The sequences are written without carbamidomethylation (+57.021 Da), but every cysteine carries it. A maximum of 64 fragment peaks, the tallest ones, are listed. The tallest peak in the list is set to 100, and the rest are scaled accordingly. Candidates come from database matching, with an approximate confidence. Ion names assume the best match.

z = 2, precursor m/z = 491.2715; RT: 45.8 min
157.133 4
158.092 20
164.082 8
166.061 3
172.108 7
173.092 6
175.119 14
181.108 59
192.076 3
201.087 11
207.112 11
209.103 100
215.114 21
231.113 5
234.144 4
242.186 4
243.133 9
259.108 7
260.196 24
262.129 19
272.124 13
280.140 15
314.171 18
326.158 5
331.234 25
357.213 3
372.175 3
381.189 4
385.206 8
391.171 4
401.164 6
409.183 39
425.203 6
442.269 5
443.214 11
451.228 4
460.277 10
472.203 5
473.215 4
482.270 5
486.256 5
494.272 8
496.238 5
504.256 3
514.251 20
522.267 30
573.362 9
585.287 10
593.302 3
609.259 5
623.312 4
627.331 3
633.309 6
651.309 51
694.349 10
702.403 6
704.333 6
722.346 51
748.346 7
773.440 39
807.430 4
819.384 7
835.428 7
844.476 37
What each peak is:
173.09,int. AE-28
181.11,a2
201.09,int. AE
209.10,b2
242.19,y2-18
243.13,int. EI
260.20,y2
262.13,b3-18
272.12,int. AAE
280.14,b3
314.17,int. AEI
326.16,b6(2+)
331.23,y3
372.18,int. EIE
381.19,a4
385.21,int. AAEI
391.17,b4-18
409.18,b4
442.27,y4-18
443.21,int. AEIE
460.28,y4
482.27,precursor-18(2+)
494.27,a5
504.26,b5-18
522.27,b5
573.36,y5
623.31,a6
651.31,b6
694.35,a7
702.40,y6
704.33,b7-18
722.35,b7
773.44,y7
807.43,a8
835.43,b8
844.48,y8
Possible sequences:
- HAAEIEALK, probability 0.99
Mods: none; Chemical formula: C43H72N12O14; Theoretical neutral mass: 980.5291 Da; Error: -0.7 ppm; Share of listed intensity explained: 76%; Backbone bonds with an ion: 8 of 8; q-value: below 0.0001; From protein: WHEP-TRS domain-containing protein (SPO1866, Q5LSA2); Residues: 69-77; Observed mass: 980.528 Da; Order taken from the database: none

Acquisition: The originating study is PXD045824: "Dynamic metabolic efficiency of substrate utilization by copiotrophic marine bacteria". Species listed for the study: Alteromonas macleodii and Ruegeria pomeroyi DSS-3. Conditions of this sample: strain: DSS-3; material: cells; medium: acetate. Digestion: trypsin. For these measurements the instrument was Orbitrap Fusion.